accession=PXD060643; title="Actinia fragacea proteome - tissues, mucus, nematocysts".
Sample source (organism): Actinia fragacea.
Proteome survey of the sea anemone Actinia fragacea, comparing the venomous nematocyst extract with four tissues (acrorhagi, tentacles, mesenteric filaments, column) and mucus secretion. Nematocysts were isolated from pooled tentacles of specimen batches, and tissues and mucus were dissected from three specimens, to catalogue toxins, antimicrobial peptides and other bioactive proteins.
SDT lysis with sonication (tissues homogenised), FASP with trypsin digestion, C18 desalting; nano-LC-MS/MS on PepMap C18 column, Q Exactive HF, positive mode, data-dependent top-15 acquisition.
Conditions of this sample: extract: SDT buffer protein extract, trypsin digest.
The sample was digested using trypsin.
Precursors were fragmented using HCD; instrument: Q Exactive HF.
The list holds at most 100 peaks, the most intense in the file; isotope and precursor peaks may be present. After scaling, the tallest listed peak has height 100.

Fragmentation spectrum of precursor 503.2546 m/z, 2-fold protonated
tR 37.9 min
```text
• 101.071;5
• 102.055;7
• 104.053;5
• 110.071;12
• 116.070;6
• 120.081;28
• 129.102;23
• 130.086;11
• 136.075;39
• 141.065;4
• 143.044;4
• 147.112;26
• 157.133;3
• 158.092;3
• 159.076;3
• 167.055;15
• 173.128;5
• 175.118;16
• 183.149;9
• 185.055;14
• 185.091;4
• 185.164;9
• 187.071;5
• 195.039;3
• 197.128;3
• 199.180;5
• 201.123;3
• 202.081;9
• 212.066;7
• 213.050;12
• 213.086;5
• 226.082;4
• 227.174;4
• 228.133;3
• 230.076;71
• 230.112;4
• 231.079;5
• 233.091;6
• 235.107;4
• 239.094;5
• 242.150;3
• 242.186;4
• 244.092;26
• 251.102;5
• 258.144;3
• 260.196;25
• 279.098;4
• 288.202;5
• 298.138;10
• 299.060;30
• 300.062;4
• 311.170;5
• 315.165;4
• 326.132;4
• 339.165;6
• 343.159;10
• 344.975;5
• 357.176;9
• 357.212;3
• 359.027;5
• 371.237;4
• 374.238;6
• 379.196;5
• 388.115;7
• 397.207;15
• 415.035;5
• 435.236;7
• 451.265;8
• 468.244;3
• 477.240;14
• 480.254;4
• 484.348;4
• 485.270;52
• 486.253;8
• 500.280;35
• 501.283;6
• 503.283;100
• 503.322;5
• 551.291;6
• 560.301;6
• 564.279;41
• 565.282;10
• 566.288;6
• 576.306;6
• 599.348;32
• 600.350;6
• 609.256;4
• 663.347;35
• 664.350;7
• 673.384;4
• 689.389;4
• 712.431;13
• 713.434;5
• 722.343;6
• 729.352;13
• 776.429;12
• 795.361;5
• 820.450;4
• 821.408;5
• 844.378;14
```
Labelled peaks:
y1 +R	175.118
y2 +L	288.202
y3 +M(+15.99)	435.236
y4 +E	564.279
y5 +V	663.347
y6 +L	776.429
b2 +DN	230.076
b3 +L	343.159
y1-NH3	158.092
y3-CH4SO	371.237
y4-CH4SO	500.280
y5-CH4SO	599.348
y6-CH4SO	712.431
b2-H2O	212.066
b2-NH3	213.050
b3-NH3	326.132
a2	202.081
a3	315.165
imm E	102.055
imm M	104.053
b2 iso1	231.079
y4-CH4SO iso1	501.283
y4 iso1	565.282
y4 iso2	566.288
y5-CH4SO iso1	600.350
y5 iso1	664.350
y6-CH4SO iso1	713.434
Ranking:
  DNLVEM(+15.99)LR | firm, 99%
Modified residues: oxidation on M6 | Backbone bonds with an ion: 6 of 7 | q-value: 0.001 | Protein match: GRIP and coiled-coil domain-containing protein 2-like (LOC116301995, A0A6P8IJG5) | Precursor neutral mass: 1004.495 Da
Probable second peptide in the scan: NEIHDIVLVGGSTR, 3+, precursor 503.94. Ions: b2 244.092, b3 357.176, y5 477.240, y6 576.306, b5 609.256, y7 689.389, b6 722.343, b7 821.408